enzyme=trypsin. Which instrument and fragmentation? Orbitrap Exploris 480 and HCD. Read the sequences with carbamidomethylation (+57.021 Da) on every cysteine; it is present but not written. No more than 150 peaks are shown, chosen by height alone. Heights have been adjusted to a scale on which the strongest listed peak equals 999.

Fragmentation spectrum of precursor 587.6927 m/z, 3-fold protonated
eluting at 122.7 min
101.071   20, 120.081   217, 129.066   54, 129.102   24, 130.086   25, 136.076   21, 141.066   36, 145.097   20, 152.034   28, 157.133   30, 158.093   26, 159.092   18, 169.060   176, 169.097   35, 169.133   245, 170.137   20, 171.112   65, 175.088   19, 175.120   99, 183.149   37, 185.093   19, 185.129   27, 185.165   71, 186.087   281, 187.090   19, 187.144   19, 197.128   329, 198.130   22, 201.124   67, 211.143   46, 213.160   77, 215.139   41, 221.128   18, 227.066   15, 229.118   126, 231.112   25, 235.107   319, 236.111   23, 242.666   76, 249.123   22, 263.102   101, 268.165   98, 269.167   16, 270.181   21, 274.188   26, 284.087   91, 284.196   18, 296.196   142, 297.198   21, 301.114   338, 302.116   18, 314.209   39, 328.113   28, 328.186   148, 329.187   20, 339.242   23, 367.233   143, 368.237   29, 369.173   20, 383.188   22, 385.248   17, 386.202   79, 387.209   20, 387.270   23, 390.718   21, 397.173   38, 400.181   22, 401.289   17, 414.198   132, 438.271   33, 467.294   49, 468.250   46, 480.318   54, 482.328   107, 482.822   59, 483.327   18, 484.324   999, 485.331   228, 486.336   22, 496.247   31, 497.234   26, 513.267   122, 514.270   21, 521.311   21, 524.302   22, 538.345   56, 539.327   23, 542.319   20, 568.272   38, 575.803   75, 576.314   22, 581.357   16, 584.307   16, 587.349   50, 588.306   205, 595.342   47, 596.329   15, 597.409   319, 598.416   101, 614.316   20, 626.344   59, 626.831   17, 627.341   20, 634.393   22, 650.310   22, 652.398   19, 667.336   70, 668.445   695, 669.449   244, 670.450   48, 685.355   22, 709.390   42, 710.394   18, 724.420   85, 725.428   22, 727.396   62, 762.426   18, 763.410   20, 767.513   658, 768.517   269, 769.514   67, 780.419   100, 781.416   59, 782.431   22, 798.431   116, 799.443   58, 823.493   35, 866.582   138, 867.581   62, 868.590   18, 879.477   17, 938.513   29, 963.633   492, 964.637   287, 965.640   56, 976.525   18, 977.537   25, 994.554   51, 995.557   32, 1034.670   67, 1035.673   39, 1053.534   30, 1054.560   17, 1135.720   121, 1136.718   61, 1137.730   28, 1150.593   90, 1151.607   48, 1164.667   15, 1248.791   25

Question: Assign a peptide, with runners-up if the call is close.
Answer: GQDLVITAPVVALPLVR 99%

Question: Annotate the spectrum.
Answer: 175.12 (y1), 274.19 (y2), 387.27 (y3), 484.32 (y4), 242.67 (y4 2+), 597.41 (y5), 668.45 (y6), 767.51 (y7), 866.58 (y8), 963.63 (y9), 1034.67 (y10), 1135.72 (y11), 186.09 (b2), 301.11 (b3), 414.20 (b4), 513.27 (b5), 626.34 (b6), 727.40 (b7), 798.43 (b8), 994.55 (b10), 1164.67 (b12), 467.29 (y4-NH3), 169.06 (b2-NH3), 284.09 (b3-NH3), 397.17 (b4-NH3), 709.39 (b7-H2O), 780.42 (b8-H2O), 977.54 (b10-NH3), 158.09 (a2), 386.20 (a4), 157.13 (int(AL-CO)), 169.10 (int(AP)), 169.13 (int(PV-CO)), 171.11 (int(VA)), 183.15 (int(LP-CO)), 185.13 (int(AL)), 185.17 (int(LV-CO)), 187.14 (int(IT-CO)), 197.13 (int(PV)), 201.12 (int(DL-CO)), 211.14 (int(LP)), 213.16 (int(LV)), 215.14 (int(IT)), 229.12 (int(DL)), 268.17 (int(APV)), 270.18 (int(VVA)), 284.20 (int(VAL)), 296.20 (int(PVV)), 314.21 (int(VIT)), 328.19 (int(DLV)), 367.23 (int(APVV)), 480.32 (int(PVVAL)), 101.07 (Q immonium), 170.14 (int(PV-CO) isotope), 187.09 (b2 isotope), 198.13 (int(PV) isotope), 269.17 (int(APV) isotope), 297.20 (int(PVV) isotope), 302.12 (b3 isotope), 329.19 (int(DLV) isotope), 368.24 (int(APVV) isotope), 387.21 (a4 isotope), 485.33 (y4 isotope), 486.34 (y4 2nd isotope), 514.27 (b5 isotope), 598.42 (y5 isotope), 627.34 (b6 isotope), 669.45 (y6 isotope), 670.45 (y6 2nd isotope), 710.39 (b7-H2O isotope), 768.52 (y7 isotope), 769.51 (y7 2nd isotope), 781.42 (b8-H2O isotope), 867.58 (y8 isotope), 868.59 (y8 2nd isotope), 964.64 (y9 isotope), 965.64 (y9 2nd isotope), 995.56 (b10 isotope), 1035.67 (y10 isotope), 1136.72 (y11 isotope), 1137.73 (y11 2nd isotope)
Further peaks fit a co-eluting peptide: DFFTTPDDVWHILR [z=3] - 263.10 (b2), 401.29 (y3), 538.35 (y4), 724.42 (y5), 823.49 (y6), 938.51 (y7), 1150.59 (y9)